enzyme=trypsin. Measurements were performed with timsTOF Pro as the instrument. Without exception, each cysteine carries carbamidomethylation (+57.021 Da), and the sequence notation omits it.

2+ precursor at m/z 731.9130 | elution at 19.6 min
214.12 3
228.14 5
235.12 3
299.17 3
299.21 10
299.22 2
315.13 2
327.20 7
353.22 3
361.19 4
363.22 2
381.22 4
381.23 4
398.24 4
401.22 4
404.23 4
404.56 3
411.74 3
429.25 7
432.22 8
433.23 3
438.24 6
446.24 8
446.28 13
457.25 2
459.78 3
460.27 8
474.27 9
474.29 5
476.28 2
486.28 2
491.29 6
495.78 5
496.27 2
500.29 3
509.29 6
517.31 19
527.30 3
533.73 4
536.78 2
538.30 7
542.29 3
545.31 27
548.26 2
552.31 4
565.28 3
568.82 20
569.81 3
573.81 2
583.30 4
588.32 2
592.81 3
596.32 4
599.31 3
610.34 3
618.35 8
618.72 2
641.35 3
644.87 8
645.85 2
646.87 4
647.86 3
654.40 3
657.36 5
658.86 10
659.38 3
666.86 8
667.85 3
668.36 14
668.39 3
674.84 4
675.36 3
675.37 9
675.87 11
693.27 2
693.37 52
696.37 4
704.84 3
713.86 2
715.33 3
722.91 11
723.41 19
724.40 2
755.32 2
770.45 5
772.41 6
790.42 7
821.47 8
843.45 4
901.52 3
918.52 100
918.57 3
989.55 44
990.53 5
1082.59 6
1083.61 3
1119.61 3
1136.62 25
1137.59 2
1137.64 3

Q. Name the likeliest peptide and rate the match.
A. LGGVFAPKPSAGPHK
How sure: high

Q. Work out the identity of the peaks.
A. [(918.52, "y9"), (693.37, "y7"), (989.55, "y10"), (545.31, "b6"), (1136.62, "y11"), (568.82, "y11++"), (517.31, "a6"), (723.41, "parent-NH3++"), (446.28, "a5"), (675.87, "y14++ isotope"), (722.91, "parent-H2O++"), (658.86, "b14++"), (474.27, "b5"), (675.37, "y14++"), (821.47, "y8"), (618.35, "y12++"), (666.86, "y14-NH3++"), (538.30, "int(PKPSAG)"), (327.20, "b4"), (509.29, "y5"), (438.24, "y4"), (1082.59, "b12"), (770.45, "b8"), (228.14, "b3"), (596.32, "y6"), (361.19, "int(GGVF)"), (381.23, "y3"), (646.87, "y13++"), (235.12, "int(PH)"), (675.36, "y7-H2O"), (527.30, "b6-H2O"), (1119.61, "y11-NH3"), (486.28, "y10-H2O++"), (363.22, "y3-H2O")]

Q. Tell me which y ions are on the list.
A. y3, y4, y5, y6, y7, y8, y9, y10, y11, y12, y13 and y14.

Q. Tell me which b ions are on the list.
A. b3, b4, b5, b6, b8, b12 and b14.

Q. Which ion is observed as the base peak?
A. m/z 918.52, ion y9, the last 9 residues (PKPSAGPHK), charge 1+.